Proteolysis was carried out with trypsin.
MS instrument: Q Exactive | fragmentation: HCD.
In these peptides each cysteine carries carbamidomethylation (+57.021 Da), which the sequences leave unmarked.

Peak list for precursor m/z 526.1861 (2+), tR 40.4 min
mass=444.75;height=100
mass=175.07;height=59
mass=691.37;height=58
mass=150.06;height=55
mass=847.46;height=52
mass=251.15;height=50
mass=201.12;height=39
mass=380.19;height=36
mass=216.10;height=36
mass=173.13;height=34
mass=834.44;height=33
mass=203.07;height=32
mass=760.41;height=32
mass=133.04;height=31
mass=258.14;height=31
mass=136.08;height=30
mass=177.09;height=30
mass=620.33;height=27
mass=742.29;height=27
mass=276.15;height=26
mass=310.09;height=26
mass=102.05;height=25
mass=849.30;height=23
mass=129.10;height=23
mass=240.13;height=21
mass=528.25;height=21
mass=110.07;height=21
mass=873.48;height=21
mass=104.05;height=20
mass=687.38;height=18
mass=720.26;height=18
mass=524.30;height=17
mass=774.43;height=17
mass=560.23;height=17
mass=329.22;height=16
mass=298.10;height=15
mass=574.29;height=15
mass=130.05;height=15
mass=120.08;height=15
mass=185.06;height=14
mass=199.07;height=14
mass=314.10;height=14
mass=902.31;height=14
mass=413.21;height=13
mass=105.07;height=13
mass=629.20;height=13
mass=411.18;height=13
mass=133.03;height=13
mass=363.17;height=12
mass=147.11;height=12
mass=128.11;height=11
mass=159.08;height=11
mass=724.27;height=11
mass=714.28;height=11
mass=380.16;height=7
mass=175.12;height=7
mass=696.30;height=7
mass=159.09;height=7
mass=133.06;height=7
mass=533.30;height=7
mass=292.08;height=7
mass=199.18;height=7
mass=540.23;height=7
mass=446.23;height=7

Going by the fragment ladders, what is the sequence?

The neutral mass is 1050.358 Da for the 2+ precursor at m/z 526.1861.

In the y series, reading runs from the C-terminus and begins at water plus a proton (19.018):
y1 150.06: +131.04 = M
y2 310.09: +160.03 = C(+57.02)
y4 560.23: +250.14 = a mass that would fit H + L/I
y5 720.26: +160.03 = C(+57.02)
y6 849.30: +129.04 = E
Whole peptide (MH+) minus the last y ion: 202.06 = a mass that would fit A + M, or D + S

b series, read from the N-terminus, beginning at a proton (1.007):
b2 203.07: +202.06 = a mass that would fit A + M, or D + S
b? 629.20: +426.13 = an open gap
b? 742.29: +113.09 = L/I
b? 902.31: +160.02 = C(+57.02)
Beyond the last b ion, up to the whole peptide (MH+, less water): 131.04 = M

The complement of y 560.23 lies 137.06 from b 629.20: H

That gives [202.06]ECHLCM; these steps do not settle the rest. Mass does not tell L from I, so L stands for either.

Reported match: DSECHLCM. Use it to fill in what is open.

DS weighs 202.059, for the gap of 202.06.
The peptide's calculated mass is 1050.357 Da.

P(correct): 99%
Peak assignments:
102.05	Imm-E
104.05	Imm-M
110.07	Imm-H
133.04	Imm-C(cam)
150.06	y1
175.07	a2
185.06	b2-18
203.07	b2
292.08	y2-18
310.09	y2
314.10	b3-18
411.18	internal CHL
540.23	internal ECHL
560.23	y4
629.20	b5
714.28	a6
720.26	y5
724.27	b6-18
742.29	b6
849.30	y6
902.31	b7